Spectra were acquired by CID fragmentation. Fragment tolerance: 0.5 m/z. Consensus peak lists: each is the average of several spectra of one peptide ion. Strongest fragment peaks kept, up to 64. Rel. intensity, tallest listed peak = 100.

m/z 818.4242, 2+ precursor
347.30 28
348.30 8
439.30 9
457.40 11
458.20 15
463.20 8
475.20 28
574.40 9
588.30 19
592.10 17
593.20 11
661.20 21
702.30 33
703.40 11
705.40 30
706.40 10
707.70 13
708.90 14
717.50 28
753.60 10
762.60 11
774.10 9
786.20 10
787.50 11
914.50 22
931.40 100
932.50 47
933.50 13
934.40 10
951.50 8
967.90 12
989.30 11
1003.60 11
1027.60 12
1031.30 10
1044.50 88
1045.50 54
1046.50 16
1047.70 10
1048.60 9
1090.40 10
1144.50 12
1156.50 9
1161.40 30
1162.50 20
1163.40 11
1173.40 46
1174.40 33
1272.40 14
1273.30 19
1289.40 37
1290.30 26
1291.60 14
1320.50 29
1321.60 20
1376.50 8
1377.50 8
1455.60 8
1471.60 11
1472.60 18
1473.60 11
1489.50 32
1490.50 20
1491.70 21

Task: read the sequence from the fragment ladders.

Precursor at m/z 818.4242 and 2+, hence neutral mass 1634.834 Da.

y series read C-terminus first; origin at water plus a proton (19.018):
y 347.30: +328.28 = an unread stretch
y 475.20: +127.90 = K/Q
y 588.30: +113.10 = L/I
y 702.30: +114.00 = N
y 931.40: +229.10 = a gap that could be D + N, or K/Q + T
y 1044.50: +113.10 = L/I
y 1173.40: +128.90 = E
y 1320.50: +147.10 = F
Beyond the last y ion, up to the whole peptide (MH+): 315.34 = a gap that could be E + W

b ions, from the N-terminus, starting at a proton (1.007):
b 463.20: +462.19 = an unread stretch
b 592.10: +128.90 = E
b 705.40: +113.30 = L/I
b 1161.40: +456.00 = an unread stretch
b 1289.40: +128.00 = K/Q
b 1376.50: +87.10 = S
b 1489.50: +113.00 = L/I
Gap between the last b ion and the whole peptide (MH+, less water): 128.33 = K/Q

Combined: [315.34 Da]FEL[229.10 Da]NL(K/Q)SL(K/Q). These steps give only the mass of each gap. Each L may be isoleucine.

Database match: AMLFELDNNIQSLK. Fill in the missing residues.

- AML: calculated 315.162, observed 315.34
- DN: calculated 229.070, observed 229.10
The peptide's calculated mass is 1634.834 Da.

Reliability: high
Assignments:
- y3, 347.30
- y4-NH3, 458.20
- b4, 463.20
- y4, 475.20
- y5, 588.30
- b5, 592.10
- y6, 702.30
- y6 13C, 703.40
- b6, 705.40
- b6 13C, 706.40
- y12++, 717.50
- y8, 931.40
- y8 13C, 932.50
- b9-NH3, 1031.30
- y9, 1044.50
- y9 13C, 1045.50
- b10-NH3, 1144.50
- y10-NH3, 1156.50
- b10, 1161.40
- b10 13C, 1162.50
- y10, 1173.40
- y10 13C, 1174.40
- b11-NH3, 1272.40
- b11, 1289.40
- b11 13C, 1290.30
- y11, 1320.50
- y11 13C, 1321.60
- b12, 1376.50
- b12 13C, 1377.50
- b13-H2O, 1471.60
- b13-NH3, 1472.60
- b13-NH3 13C, 1473.60
- b13, 1489.50
- b13 13C, 1490.50